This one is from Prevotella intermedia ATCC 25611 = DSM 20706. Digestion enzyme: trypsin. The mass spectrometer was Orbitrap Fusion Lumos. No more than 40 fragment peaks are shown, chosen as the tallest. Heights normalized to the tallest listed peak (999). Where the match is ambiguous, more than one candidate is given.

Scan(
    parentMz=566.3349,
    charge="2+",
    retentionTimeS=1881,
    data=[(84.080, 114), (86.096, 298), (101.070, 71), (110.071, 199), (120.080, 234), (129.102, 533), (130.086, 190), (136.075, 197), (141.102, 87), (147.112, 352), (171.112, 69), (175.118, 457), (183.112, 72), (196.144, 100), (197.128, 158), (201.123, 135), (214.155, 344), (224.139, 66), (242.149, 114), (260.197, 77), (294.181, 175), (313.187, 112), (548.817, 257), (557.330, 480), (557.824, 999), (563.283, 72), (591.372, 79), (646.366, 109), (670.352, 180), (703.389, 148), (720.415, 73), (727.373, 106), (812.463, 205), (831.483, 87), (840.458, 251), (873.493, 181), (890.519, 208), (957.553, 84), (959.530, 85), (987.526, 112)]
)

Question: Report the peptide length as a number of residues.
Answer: Length: 9 residues.

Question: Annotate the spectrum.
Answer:
86.096 → immonium L/I
101.070 → a1
120.080 → immonium F
171.112 → int(AV)
175.118 → y1
214.155 → a2
224.139 → b2-H2O
242.149 → b2
313.187 → b3
557.330 → precursor-H2O^2
557.824 → precursor-NH3^2
591.372 → y4
670.352 → b6-H2O
703.389 → y5-NH3
720.415 → y5
873.493 → y7-NH3
890.519 → y7
957.553 → b8

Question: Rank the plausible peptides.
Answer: QIAVEFIRR
Reliability: secure, 99%